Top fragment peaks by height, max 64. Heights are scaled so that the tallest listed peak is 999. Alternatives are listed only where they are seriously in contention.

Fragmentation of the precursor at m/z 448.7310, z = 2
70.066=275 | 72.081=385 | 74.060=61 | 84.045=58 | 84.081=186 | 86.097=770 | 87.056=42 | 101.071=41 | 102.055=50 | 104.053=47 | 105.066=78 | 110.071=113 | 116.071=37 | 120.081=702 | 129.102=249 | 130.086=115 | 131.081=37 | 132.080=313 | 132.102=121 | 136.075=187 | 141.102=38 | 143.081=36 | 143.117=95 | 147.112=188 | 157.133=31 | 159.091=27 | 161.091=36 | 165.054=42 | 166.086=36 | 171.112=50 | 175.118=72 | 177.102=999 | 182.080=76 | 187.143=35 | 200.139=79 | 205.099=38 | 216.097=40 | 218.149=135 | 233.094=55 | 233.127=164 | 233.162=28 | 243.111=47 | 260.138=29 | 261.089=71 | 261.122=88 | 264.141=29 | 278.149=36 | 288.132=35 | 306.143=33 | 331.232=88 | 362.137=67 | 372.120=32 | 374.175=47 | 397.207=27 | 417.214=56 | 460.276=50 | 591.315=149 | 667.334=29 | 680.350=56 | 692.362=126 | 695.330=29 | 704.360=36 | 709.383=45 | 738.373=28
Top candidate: [Carbamidomethyl]-FTMELAK (prob. 0.85)
PTMs: carbamidomethylation on the N-terminus | Chemical formula: C40H65N9O12S | Bond coverage: 6 of 6 | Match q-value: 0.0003 | Order taken from the database: none
Interpreted peaks: imm T (74.060) | imm E-H2O (84.045) | imm K-NH3 (84.081) | imm L/I (86.097) | imm E (102.055) | imm M (104.053) | imm F (120.081) | y1-H2O (129.102) | y1-NH3 (130.086) | y1 (147.112) | a1 (177.102) | y2-H2O (200.139) | b1 (205.099) | y2 (218.149) | internal-TM (233.094) | internal-ME (261.089) | a2 (278.149) | b2-H2O (288.132) | b2 (306.143) | y3 (331.232) | internal-TME (362.137) | internal-MEL (374.175) | y4 (460.276) | y5 (591.315) | y6 (692.362)

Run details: The sample: material: liver. Cleaved with trypsin. Fragmentation was done with HCD.